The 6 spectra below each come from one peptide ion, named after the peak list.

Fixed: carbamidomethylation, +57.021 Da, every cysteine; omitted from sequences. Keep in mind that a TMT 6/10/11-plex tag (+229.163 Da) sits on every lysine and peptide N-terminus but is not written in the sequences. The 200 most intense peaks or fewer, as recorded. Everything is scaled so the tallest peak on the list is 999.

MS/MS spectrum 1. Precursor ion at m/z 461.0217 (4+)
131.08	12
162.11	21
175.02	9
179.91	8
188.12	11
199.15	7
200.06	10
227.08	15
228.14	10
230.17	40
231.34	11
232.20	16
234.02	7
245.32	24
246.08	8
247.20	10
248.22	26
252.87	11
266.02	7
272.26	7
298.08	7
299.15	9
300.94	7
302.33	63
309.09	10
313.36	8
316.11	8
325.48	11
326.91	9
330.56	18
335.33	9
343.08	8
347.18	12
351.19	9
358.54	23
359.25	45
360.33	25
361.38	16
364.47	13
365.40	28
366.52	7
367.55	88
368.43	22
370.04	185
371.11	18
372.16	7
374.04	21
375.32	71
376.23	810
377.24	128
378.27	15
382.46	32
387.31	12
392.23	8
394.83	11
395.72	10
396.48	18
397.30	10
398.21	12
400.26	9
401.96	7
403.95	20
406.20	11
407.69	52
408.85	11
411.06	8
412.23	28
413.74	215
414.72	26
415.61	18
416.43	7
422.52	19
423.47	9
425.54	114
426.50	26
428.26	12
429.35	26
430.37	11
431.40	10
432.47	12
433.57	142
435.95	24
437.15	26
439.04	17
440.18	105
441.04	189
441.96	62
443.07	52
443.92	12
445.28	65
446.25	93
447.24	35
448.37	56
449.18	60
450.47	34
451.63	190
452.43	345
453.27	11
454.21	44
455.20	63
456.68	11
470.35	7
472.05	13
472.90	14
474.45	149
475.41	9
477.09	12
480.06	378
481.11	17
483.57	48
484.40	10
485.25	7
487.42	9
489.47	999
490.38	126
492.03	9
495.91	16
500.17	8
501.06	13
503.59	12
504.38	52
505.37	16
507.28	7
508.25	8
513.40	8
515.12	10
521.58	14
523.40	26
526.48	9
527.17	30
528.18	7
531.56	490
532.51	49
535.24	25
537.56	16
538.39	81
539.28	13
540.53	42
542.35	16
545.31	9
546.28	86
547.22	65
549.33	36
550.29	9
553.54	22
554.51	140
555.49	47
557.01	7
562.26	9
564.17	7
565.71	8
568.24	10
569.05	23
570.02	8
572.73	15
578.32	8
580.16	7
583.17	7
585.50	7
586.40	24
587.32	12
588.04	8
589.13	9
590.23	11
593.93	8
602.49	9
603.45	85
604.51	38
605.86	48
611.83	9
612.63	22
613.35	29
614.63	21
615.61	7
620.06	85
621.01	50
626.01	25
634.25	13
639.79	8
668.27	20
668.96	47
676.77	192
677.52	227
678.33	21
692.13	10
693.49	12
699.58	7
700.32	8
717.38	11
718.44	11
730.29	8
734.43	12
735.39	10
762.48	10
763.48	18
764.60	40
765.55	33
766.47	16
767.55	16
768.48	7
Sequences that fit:
1) FKMPEM(+15.99)NIK (prob. 0.90)
2) FKM(+15.99)PEMNIK (prob. 0.05)
Same sequence; the site is what is uncertain.
Elemental formula: C75[13C]12H144N15[15N]3O20S2
Backbone bonds with an ion: 7 of 8
Protein: Neuroblast differentiation-associated protein AHNAK (AHNAK, Q09666)
Marked peaks (best match): 376.23 y1, 489.47 y2, 603.45 y3, 440.18 y5²⁺, 554.51 y7²⁺, 433.57 b3²⁺, 546.28 b5²⁺, 620.06 b6²⁺, 676.77 b7²⁺, 480.06 y6-H2O²⁺, 490.38 y2 iso1, 604.51 y3 iso1

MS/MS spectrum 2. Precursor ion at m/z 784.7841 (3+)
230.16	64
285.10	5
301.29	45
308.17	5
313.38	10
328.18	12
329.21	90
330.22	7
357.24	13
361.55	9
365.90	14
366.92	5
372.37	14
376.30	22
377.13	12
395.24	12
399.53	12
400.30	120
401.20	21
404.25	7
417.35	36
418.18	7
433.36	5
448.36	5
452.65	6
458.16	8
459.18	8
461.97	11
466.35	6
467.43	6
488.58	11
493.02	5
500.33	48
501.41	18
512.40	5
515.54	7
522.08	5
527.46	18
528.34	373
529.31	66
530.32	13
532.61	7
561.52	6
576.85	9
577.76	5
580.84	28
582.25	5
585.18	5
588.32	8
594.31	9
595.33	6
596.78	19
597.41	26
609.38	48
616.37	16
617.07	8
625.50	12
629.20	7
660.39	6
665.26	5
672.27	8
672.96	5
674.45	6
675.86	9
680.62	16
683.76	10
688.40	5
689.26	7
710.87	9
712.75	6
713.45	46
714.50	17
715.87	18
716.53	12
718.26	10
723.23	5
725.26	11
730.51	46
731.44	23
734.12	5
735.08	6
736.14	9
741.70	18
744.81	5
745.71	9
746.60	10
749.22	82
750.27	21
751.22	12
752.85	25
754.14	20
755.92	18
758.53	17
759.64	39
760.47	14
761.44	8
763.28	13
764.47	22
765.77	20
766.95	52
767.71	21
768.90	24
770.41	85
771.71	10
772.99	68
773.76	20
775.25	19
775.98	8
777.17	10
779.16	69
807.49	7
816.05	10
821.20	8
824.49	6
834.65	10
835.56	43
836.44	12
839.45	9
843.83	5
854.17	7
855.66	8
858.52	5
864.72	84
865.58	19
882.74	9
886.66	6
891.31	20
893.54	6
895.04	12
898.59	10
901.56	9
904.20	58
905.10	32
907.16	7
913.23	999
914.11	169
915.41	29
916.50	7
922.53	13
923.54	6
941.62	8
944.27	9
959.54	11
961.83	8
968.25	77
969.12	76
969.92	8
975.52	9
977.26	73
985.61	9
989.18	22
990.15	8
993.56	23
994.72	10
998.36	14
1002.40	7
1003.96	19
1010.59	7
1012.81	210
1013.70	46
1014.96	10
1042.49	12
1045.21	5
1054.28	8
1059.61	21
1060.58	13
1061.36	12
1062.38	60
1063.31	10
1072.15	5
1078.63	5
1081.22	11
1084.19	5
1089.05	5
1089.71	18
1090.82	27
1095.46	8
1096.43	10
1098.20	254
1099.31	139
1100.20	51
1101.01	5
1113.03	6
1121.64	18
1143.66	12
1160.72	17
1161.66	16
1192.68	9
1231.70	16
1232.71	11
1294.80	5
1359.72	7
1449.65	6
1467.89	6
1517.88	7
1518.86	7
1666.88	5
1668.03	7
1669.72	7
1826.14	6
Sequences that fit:
1) VAQPPLSAQATGSGQPTRK (prob. 0.99)
Elemental formula: C96[13C]8H176N28[15N]2O31
Backbone bonds with an ion: 11 of 18
Protein: E3 ubiquitin-protein ligase ZNF598 (ZNF598, Q86UK7)
Marked peaks: 376.30 y1, 730.51 y4, 915.41 y6, 1059.61 y8, 580.84 y9²⁺, 759.64 y13²⁺, 864.72 y15²⁺, 913.23 y16²⁺, 977.26 y17²⁺, 1012.81 y18²⁺, 329.21 b1, 400.30 b2, 528.34 b3, 835.56 b6, 993.56 b8, 989.18 b18²⁺, 713.45 y4-NH3, 904.20 y16-H2O²⁺, 968.25 y17-H2O²⁺, 301.29 a1, 500.33 a3, 401.20 b2 iso1, 529.31 b3 iso1, 714.50 y4-NH3 iso1, 731.44 y4 iso1, 836.44 b6 iso1, 916.50 y6 iso1, 994.72 b8 iso1, 1060.58 y8 iso1

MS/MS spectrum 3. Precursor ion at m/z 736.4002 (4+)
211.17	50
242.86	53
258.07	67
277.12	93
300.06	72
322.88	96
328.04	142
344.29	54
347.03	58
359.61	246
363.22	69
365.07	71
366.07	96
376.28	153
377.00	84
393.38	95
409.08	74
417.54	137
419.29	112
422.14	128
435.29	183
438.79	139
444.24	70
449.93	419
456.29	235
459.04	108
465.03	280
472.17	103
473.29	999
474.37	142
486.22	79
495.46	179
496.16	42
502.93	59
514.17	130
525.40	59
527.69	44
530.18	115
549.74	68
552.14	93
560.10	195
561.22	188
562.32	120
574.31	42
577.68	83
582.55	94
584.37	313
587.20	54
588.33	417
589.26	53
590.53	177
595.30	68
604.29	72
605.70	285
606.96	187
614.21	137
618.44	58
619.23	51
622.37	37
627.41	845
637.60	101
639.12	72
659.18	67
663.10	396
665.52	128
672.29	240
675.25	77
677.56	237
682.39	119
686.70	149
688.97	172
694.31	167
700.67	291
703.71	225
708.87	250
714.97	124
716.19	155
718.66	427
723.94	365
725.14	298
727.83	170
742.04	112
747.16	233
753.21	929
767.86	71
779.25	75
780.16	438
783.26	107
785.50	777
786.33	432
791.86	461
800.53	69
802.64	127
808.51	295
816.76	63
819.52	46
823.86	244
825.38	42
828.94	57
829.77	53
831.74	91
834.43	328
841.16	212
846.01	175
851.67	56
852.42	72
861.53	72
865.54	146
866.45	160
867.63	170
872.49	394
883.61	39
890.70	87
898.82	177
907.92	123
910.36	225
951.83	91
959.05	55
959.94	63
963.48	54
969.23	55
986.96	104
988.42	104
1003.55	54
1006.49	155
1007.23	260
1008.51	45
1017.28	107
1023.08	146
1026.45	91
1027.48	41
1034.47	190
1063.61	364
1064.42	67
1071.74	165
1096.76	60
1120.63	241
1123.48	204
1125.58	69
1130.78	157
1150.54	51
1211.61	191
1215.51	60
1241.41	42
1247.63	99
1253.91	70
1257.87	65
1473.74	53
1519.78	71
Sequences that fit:
1) ELEALIQNLDNVVEDSMLVDPK (prob. 0.90)
Elemental formula: C123[13C]8H218N28[15N]2O43S
Backbone bonds with an ion: 15 of 21
Protein: Vigilin (HDLBP, Q00341)
Marked peaks: 376.28 y1, 473.29 y2, 588.33 y3, 344.29 y4²⁺, 800.53 y5, 959.05 y15²⁺, 1023.08 y16²⁺, 472.17 b2, 672.29 b4, 785.50 b5, 449.93 b6²⁺, 1026.45 b7, 1253.91 b9, 627.41 b9²⁺, 742.04 b11²⁺, 791.86 b12²⁺, 841.16 b13²⁺, 1006.49 b16²⁺, 456.29 y2-NH3, 1008.51 b7-H2O, 444.24 a2, 474.37 y2 iso1, 589.26 y3 iso1, 786.33 b5 iso1, 1027.48 b7 iso1

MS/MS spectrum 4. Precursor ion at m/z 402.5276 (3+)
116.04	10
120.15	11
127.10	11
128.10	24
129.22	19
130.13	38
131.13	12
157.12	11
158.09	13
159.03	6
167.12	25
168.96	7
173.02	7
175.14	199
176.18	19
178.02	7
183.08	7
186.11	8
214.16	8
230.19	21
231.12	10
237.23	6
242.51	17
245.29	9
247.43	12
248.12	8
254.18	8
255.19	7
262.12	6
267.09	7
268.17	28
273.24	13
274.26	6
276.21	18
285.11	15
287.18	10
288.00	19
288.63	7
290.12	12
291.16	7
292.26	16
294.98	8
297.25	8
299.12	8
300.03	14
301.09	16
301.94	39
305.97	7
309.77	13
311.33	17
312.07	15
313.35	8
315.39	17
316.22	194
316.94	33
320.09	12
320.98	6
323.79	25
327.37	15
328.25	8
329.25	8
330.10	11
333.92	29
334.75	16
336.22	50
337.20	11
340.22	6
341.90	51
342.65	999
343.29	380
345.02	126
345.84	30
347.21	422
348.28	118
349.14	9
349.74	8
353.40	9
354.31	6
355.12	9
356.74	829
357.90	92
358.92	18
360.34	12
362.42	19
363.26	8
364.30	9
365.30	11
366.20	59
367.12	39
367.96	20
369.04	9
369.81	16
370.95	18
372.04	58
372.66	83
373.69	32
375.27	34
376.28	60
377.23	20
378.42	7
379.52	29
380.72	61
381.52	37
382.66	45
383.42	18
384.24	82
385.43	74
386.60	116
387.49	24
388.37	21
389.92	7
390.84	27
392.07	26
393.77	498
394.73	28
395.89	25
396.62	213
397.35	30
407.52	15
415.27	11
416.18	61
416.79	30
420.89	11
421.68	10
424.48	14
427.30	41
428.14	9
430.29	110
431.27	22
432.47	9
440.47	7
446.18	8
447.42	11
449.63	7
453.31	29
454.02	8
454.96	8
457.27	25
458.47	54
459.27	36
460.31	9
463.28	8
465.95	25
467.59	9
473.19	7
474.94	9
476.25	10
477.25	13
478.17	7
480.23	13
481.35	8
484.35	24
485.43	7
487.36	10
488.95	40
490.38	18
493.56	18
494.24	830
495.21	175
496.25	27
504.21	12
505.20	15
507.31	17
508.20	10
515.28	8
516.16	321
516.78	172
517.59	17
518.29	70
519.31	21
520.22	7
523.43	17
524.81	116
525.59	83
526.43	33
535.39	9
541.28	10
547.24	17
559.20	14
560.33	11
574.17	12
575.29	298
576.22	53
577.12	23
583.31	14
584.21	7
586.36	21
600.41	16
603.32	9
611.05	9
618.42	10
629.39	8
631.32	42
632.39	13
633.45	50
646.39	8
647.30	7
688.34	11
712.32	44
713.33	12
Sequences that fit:
1) AGCGHFGDR (prob. 0.99)
Elemental formula: C47[13C]4H77N16[15N]O15S
Backbone bonds with an ion: 5 of 8
Protein: Protein TANC1 (TANC1, Q9C0D5)
Marked peaks: 175.14 y1, 347.21 y3, 494.24 y4, 631.32 y5, 316.22 y5²⁺, 345.02 y6²⁺, 518.29 b3, 575.29 b4, 712.32 b5, 356.74 b5²⁺, 430.29 b6²⁺, 516.16 b8²⁺, 396.62 p-H2O³⁺, 495.21 y4 iso1, 519.31 b3 iso1, 576.22 b4 iso1, 632.39 y5 iso1, 713.33 b5 iso1

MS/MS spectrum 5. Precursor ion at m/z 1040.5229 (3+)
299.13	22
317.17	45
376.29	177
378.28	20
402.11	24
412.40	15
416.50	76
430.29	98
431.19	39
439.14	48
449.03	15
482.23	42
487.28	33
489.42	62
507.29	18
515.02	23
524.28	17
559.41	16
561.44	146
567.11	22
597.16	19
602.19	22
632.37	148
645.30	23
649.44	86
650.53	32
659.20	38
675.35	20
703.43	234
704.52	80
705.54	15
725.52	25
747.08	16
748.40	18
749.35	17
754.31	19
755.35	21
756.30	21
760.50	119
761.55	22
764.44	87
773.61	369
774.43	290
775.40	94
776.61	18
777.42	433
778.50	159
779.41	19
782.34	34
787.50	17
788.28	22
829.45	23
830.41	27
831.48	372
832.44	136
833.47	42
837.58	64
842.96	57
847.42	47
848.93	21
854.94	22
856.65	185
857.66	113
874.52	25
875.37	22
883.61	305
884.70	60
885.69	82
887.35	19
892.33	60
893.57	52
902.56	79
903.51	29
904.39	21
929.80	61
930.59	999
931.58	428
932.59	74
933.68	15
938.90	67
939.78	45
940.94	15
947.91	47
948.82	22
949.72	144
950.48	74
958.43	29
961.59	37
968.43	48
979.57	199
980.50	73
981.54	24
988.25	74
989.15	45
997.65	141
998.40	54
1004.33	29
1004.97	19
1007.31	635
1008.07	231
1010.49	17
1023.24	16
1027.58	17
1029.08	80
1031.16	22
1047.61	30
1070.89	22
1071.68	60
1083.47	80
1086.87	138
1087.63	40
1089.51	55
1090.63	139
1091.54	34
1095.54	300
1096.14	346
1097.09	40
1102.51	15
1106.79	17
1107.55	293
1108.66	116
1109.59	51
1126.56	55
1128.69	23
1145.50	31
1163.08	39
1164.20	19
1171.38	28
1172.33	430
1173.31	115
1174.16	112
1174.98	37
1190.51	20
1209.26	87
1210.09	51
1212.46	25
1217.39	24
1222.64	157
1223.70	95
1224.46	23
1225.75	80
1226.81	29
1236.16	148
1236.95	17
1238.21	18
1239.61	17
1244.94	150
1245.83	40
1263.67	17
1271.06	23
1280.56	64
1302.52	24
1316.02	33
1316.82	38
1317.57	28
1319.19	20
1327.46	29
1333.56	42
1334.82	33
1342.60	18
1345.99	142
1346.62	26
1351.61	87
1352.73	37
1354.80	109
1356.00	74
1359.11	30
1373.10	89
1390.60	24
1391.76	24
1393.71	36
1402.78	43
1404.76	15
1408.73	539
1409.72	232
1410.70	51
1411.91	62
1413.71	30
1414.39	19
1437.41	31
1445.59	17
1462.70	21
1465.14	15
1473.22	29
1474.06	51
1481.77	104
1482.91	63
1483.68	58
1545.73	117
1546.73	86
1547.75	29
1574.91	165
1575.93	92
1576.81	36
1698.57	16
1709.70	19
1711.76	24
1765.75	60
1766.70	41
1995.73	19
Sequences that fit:
1) SIMAAAGVPVVEGYHGEDQSDQCLK (prob. 0.99)
Elemental formula: C128[13C]8H217N33[15N]2O44S2
Backbone bonds with an ion: 21 of 24
Protein: Methylcrotonoyl-CoA carboxylase subunit alpha, mitochondrial (MCCC1, Q96RQ3)
Marked peaks: 376.29 y1, 489.42 y2, 649.44 y3, 777.42 y4, 979.57 y6, 1107.55 y7, 1222.64 y8, 1351.61 y9, 1408.73 y10, 1545.73 y11, 773.61 y11²⁺, 854.94 y12²⁺, 1765.75 y13, 883.61 y13²⁺, 947.91 y14²⁺, 997.65 y15²⁺, 1095.54 y17²⁺, 1209.26 y20²⁺, 1244.94 y21²⁺, 1345.99 y23²⁺, 317.17 b1, 430.29 b2, 561.44 b3, 703.43 b5, 831.48 b7, 930.59 b8, 1225.75 b11, 1354.80 b12, 1411.91 b13, 1574.91 b14, 856.65 b15²⁺, 949.72 b17²⁺, 1007.31 b18²⁺, 1172.33 b21²⁺, 1373.10 b24²⁺, 760.50 y4-NH3, 1090.63 y7-NH3, 431.19 b2 iso1, 650.53 y3 iso1, 704.52 b5 iso1, 761.55 y4-NH3 iso1, 778.50 y4 iso1, 832.44 b7 iso1, 931.58 b8 iso1, 980.50 y6 iso1, 1091.54 y7-NH3 iso1, 1223.70 y8 iso1, 1226.81 b11 iso1, 1352.73 y9 iso1, 1356.00 b12 iso1, 1409.72 y10 iso1, 1546.73 y11 iso1, 1575.93 b14 iso1, 1766.70 y13 iso1

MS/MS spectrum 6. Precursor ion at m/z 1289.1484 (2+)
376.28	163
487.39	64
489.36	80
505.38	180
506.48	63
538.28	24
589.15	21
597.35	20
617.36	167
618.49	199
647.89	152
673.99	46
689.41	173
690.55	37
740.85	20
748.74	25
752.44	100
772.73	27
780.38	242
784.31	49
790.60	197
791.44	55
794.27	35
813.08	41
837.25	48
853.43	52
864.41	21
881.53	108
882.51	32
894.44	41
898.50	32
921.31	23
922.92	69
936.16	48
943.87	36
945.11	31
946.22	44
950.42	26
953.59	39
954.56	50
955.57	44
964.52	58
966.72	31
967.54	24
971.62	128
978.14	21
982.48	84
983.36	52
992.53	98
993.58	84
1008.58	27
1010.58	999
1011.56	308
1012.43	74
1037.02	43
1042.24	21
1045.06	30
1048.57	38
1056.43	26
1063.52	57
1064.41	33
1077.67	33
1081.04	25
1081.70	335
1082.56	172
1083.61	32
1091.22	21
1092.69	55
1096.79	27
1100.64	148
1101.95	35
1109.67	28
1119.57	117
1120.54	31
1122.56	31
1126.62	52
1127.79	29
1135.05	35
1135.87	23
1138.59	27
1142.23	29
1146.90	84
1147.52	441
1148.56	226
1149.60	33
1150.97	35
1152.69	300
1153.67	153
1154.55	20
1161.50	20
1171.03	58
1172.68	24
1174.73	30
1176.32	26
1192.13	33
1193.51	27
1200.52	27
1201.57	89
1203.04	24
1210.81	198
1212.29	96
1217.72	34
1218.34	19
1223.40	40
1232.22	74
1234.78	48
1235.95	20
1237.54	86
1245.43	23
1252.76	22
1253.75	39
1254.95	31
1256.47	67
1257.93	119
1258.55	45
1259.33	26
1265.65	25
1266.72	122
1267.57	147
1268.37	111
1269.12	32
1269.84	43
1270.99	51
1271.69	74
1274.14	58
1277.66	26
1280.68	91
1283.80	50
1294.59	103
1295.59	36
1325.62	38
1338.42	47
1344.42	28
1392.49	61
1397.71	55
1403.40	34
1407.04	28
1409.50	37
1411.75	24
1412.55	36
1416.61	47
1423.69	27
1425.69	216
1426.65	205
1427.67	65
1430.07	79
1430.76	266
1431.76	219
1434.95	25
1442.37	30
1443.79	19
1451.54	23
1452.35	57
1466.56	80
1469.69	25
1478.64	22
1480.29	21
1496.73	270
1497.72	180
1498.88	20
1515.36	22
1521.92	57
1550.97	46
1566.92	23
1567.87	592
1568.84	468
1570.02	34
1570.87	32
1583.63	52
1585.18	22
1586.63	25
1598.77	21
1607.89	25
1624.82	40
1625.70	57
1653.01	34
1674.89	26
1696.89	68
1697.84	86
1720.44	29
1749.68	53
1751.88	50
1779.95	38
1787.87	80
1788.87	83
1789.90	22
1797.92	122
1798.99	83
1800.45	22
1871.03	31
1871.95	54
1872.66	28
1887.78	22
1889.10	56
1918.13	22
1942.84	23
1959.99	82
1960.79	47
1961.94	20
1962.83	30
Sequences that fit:
1) MQQYTEHFMAAGYTAIEK (prob. 0.99)
Elemental formula: C110[13C]8H179N25[15N]2O33S2
Backbone bonds with an ion: 16 of 17
Protein: Ephrin type-A receptor 2 (EPHA2, P29317)
Marked peaks: 376.28 y1, 505.38 y2, 618.49 y3, 689.41 y4, 790.60 y5, 953.59 y6, 1010.58 y7, 1081.70 y8, 1152.69 y9, 1283.80 y10, 1430.76 y11, 1567.87 y12, 1696.89 y13, 1797.92 y14, 489.36 b2, 617.36 b3, 780.38 b4, 881.53 b5, 1147.52 b7, 1294.59 b8, 1425.69 b9, 1496.73 b10, 1624.82 b12, 1787.87 b13, 1959.99 b15, 487.39 y2-H2O, 1779.95 y14-H2O, 864.41 b5-NH3, 992.53 b6-H2O, 1277.66 b8-NH3, 1871.95 b14-NH3, 752.44 a4, 982.48 a6, 1119.57 a7, 1266.72 y10-NH3 or a8, 506.48 y2 iso1, 690.55 y4 iso1, 791.44 y5 iso1, 882.51 b5 iso1, 1011.56 y7 iso1, 1082.56 y8 iso1, 1148.56 b7 iso1, 1153.67 y9 iso1, 1295.59 b8 iso1, 1426.65 b9 iso1, 1431.76 y11 iso1, 1497.72 b10 iso1, 1568.84 y12 iso1, 1697.84 y13 iso1, 1788.87 b13 iso1, 1798.99 y14 iso1, 1960.79 b15 iso1

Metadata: The sample was obtained from Homo sapiens. Reduction with DTT, chloroacetamide alkylation, trypsin digestion, C18 desalting, TMT10plex labeling, pooled, high-pH reversed-phase fractionation into 8 fractions; nano-LC C18 50 cm, Orbitrap Fusion, multinotch SPS-MS3 quantitation. The proteins were cleaved with trypsin. Instrument: Orbitrap Fusion (fragmentation by CID). Fragment m/z values are accurate only to about 0.5.